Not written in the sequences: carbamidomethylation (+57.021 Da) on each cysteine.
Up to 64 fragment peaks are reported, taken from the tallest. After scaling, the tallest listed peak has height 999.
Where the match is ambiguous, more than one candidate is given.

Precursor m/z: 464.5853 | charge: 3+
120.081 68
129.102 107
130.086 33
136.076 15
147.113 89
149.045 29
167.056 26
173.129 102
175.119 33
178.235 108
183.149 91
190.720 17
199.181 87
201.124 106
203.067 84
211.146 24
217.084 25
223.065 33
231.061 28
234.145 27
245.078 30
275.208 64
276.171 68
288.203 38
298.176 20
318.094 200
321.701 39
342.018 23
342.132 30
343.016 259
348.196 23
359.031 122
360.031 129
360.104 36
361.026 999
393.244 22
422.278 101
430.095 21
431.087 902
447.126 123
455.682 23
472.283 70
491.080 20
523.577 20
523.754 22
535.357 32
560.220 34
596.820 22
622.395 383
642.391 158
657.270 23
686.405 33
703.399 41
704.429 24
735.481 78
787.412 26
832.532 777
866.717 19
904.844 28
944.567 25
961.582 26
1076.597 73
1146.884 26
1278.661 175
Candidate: ISDDEPISLFKK - firm, 99%
Molecular formula: C63H102N14O21; Precursor mass error: -0.2 ppm; Matched intensity: 40%; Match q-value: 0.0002; Observed mass: 1390.734 Da
What each peak is:
120.08: F immonium
129.10: y1-H2O
130.09: y1-NH3
147.11: y1
173.13: a2
201.12: b2
275.21: y2
298.18: internal-PIS
318.09: internal-SDD
342.13: internal-DEP
360.10: internal-DDE
422.28: y3
472.28: y8-H2O++
535.36: y4
560.22: b5
622.40: y5
657.27: b6
735.48: y6
832.53: y7
961.58: y8
1076.60: y9
1278.66: y11

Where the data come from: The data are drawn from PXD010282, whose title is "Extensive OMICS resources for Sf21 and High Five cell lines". Species in the dataset: Spodoptera frugiperda and Trichoplusia ni. Conditions of this sample: strain: High Five; material: cells; extract: tryptic peptides, high pH reversed-phase prefractionated; method: MaxQuant Andromeda peak list, HCD FTMS. Proteins were proteolysed with trypsin. Charge deconvolution was applied to those fragments whose charge was readable.